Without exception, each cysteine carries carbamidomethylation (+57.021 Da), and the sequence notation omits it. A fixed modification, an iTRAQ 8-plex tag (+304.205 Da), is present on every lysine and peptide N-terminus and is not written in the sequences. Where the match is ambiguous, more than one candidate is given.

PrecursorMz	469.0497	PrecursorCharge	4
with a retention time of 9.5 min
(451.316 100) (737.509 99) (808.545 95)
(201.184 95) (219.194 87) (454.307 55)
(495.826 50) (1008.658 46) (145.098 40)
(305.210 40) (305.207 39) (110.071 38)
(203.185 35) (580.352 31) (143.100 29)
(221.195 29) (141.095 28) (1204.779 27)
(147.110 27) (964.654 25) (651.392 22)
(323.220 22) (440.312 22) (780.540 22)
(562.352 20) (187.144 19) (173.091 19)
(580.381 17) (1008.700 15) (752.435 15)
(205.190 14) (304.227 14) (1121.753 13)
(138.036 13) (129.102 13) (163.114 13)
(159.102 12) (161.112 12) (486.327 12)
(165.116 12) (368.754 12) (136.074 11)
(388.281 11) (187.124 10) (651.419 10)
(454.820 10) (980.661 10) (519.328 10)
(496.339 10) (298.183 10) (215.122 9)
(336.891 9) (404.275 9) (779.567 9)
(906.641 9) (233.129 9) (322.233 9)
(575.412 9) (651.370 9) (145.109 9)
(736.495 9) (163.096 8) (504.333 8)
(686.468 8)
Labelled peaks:
451.316 y1
737.509 b1
808.545 b2
454.307 b3^2
495.826 b4-H2O^2
1008.658 b4
305.210 whole tag
580.352 y2
1204.779 b6-H2O
651.392 y3
780.540 a2
562.352 y2-H2O
752.435 y4
1121.753 b5
980.661 a4
Putative peptide: KAVTITAEK (0.99)
Modified residues: only the fixed ones
Elemental formula: C63[13C]21H149N20[15N]3O23
Monoisotopic mass: 1872.1812 Da
Matched intensity: 41%

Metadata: Sample origin: Arachis hypogaea. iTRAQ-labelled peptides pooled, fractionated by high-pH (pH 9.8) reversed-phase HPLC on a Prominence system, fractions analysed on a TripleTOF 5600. Experimental condition: run type: fraction series; material: shell; extract: high-pH reversed-phase peptide fraction; itraq channels: mixed treatment conditions. Proteolysis was carried out with trypsin. The measurements were made on TripleTOF 5600.